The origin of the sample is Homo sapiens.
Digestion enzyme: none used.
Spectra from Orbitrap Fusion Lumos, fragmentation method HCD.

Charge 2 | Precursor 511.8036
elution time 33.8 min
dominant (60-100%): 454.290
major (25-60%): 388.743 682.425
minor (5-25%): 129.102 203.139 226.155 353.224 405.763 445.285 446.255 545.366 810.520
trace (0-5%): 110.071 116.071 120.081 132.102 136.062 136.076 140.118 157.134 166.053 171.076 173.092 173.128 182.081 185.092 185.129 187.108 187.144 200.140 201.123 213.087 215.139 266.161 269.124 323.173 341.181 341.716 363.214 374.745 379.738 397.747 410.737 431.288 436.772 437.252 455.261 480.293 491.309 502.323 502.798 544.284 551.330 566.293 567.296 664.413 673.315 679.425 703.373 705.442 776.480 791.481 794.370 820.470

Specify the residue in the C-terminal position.
L/I = leucine or isoleucine.

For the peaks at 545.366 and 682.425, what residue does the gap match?
The spacing of 137.059 matches histidine (H), whose residue mass is 137.059.

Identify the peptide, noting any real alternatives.
DPKHKTLAL (confidence 0.99)

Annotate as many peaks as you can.
454.29: y8 2+, 682.43: y6, 226.16: internal PK, 446.26: b8 2+, 203.14: y2, 445.29: y8-H2O 2+, 405.76: y7 2+, 545.37: y5, 810.52: y7, 132.10: y1, 266.16: internal KH, 705.44: internal PKHKTL, 213.09: b2, 185.13: y2-H2O, 502.80: prec-H2O 2+, 410.74: b7 2+, 110.07: immonium H, 341.72: y6 2+, 185.09: a2, 664.41: y6-H2O, 491.31: internal PKHK, 323.17: b3-H2O, 341.18: b3, 480.29: internal HKTL, 215.14: internal TL, 363.21: internal PKH, 187.14: internal TL-CO, 437.25: b8-H2O 2+, 820.47: b7